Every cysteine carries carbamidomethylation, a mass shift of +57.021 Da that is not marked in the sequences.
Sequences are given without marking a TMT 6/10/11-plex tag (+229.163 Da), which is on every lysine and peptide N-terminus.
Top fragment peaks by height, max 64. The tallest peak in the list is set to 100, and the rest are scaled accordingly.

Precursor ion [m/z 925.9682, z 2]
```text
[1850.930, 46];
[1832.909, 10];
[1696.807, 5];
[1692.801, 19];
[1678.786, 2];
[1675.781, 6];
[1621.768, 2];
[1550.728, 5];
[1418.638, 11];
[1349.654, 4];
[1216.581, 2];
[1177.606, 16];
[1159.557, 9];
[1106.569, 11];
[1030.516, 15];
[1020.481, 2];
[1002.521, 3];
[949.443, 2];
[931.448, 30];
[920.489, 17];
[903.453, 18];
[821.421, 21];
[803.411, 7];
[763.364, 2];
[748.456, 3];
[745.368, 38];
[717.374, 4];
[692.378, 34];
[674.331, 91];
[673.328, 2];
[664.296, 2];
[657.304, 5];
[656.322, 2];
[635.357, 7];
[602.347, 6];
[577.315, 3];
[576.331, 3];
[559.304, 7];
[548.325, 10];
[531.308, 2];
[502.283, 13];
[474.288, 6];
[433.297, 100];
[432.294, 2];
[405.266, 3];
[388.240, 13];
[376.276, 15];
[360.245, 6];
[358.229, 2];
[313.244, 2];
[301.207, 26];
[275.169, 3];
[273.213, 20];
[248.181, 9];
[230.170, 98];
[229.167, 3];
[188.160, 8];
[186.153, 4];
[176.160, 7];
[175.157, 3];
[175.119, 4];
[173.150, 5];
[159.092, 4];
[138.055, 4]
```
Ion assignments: 376.276 [y1 +K], 433.297 [y2 +G], 548.325 [y3 +D], 635.357 [y4 +S], 692.378 [y5 +G], 821.421 [y6 +E], 920.489 [y7 +V], 1106.569 [y8 +W], 1177.606 [y9 +A], 1349.654 [y11 +GD], 1550.728 [y13 +SN], 301.207 [b1 +A], 388.240 [b2 +S], 502.283 [b3 +N], 559.304 [b4 +G], 674.331 [b5 +D], 745.368 [b6 +A], 931.448 [b7 +W], 1030.516 [b8 +V], 1159.557 [b9 +E], 1216.581 [b10 +G], 1418.638 [b12 +SD], 803.411 [y6-H2O], 656.322 [b5-H2O], 657.304 [b5-NH3], 273.213 [a1], 360.245 [a2], 474.288 [a3], 531.308 [a4], 717.374 [a6], 903.453 [a7], 1002.521 [a8], 1850.930 [precursor], 159.092 [imm(W)], 230.170 [whole tag]
Call: ASNGDAWVEGSDGK, secure, 99%
Modified residues: only the fixed ones
Precursor error: +0.3 ppm
Matched intensity: 85%
Backbone bonds with an ion: 13 of 13
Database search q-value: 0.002
Precursor neutral mass: 1849.922 Da
Order not shown by the fragments: none

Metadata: Recorded for this sample: organism: Eulimnogammarus cyaneus; material: whole body; mixed conditions: heat shock (24.6 °C, 24 h), control 6 °C before and after exposition, pooled reference. Digestion protease: trypsin. Acquisition instrument: Q Exactive. Peaks come from MaxQuant's processed lists, in which most multiply charged fragments are given as 1+.